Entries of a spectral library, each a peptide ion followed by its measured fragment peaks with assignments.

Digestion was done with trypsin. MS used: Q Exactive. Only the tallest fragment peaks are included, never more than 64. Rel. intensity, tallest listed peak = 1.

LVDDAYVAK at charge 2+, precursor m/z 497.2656
153.10 (0.05) 157.13 (0.12) 158.09 (0.07) 159.08 (0.08) 159.11 (0.06) 167.08 (0.07)
171.11 (0.09) 173.13 (0.36) 175.12 (0.83) 178.19 (0.06) 181.06 (0.07) 185.17 (1.00) [a2]
187.07 (0.06) 187.14 (0.46) 195.08 (0.11) 199.07 (0.07) 200.14 (0.08) [y2-H2O] 201.12 (0.12) [y2-NH3]
202.09 (0.06) 213.16 (0.09) [b2] 218.15 (0.31) [y2] 224.18 (0.06) 231.06 (0.07) 234.15 (0.13)
265.12 (0.44) 272.17 (0.26) 283.00 (0.07) 288.20 (0.07) 302.10 (0.48) [int. DDA] 317.22 (0.12) [y3]
350.13 (0.07) [int. DAY] 387.13 (0.13) 435.24 (0.10) 458.31 (0.08) 460.31 (0.09) 465.16 (0.13) [int. DDAY]
518.18 (0.10) 522.30 (0.09) 548.32 (0.09) 551.32 (0.09) [y5] 564.23 (0.10) 701.40 (0.53)
702.39 (0.13) 705.35 (0.10) 768.38 (0.11) 777.36 (0.30) 781.38 (0.48) [y7] 818.45 (0.09)
880.43 (0.25) [y8]
Confidence: 98%